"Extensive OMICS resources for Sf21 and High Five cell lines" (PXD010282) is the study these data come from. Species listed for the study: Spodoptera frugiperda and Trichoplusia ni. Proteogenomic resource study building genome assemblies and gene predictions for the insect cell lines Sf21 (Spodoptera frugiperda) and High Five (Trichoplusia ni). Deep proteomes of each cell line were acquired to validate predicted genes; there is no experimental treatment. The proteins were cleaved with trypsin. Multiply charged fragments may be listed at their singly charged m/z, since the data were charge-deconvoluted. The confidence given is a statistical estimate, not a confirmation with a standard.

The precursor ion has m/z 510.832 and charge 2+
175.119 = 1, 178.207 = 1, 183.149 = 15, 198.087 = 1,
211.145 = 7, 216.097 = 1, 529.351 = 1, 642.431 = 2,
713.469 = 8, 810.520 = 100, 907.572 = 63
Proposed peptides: {"LPPALQLLR": "99%"}
Formula: C48H85N13O11
Calculated monoisotopic mass: 1019.6492 Da
Backbone bonds with an ion: 6 of 8
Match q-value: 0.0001
Protein's organism: Trichoplusia ni
Observed mass: 1019.649 Da
Assignments:
175.119 = 1 <y1>, 178.207 = 1 <?>, 183.149 = 15 <a2>, 198.087 = 1 <?>,
211.145 = 7 <b2>, 216.097 = 1 <?>, 529.351 = 1 <y4>, 642.431 = 2 <y5>,
713.469 = 8 <y6>, 810.520 = 100 <y7>, 907.572 = 63 <y8>